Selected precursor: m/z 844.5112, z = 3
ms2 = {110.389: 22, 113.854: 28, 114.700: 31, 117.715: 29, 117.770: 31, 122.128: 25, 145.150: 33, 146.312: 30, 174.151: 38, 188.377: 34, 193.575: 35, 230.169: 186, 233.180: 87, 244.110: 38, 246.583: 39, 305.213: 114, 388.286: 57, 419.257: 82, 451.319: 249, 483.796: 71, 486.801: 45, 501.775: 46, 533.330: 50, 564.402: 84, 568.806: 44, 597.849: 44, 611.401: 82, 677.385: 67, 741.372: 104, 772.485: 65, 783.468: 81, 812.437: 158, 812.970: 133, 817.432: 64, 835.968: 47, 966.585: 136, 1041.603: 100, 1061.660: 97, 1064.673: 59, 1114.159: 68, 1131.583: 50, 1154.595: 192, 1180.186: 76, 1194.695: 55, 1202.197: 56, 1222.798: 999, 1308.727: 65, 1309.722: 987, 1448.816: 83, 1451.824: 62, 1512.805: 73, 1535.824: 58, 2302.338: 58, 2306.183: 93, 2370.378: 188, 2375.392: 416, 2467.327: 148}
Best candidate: [TMTpro]-NK[TMTpro]DVEDPEK[TMTpro]IK[TMTpro] (confidence 99%)
Modifications: a TMTpro tag on the N-terminus, a TMTpro tag on K2, a TMTpro tag on K9 and a TMTpro tag on K11
Molecular formula: C88[13C]28H195N19[15N]8O33
Calculated mass: 2530.5113 Da
Precursor error: +0.2 ppm
Share of listed intensity explained: 47%
Backbone bonds with an ion: 8 of 10
Protein: Electron transfer flavoprotein regulatory factor 1 (Etfrf1, Q91V16)
Order not shown by the fragments: K2-D3, P7-E8
Peak assignments:
* 1222.798 = y5+
* 1309.722 = b6+
* 451.319 = y1+
* 966.585 = b3+
* 305.213 = cleaved tag
* 564.402 = y2+
* 419.257 = b1+
* 783.468 = y8++
* 483.796 = b3++
* 772.485 = int(PEK[TMTpro]I)
* 1535.824 = b8+
* 1194.695 = b5+
* 533.330 = b4++
* 597.849 = b5++

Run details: The material is from Mus musculus. Sample conditions: strain: C57BL/6J; genotype: wild type; mixed in run: ages 6, 15, 24 and 30 months. Protein cleavage by trypsin. Data were collected on Orbitrap Fusion Lumos.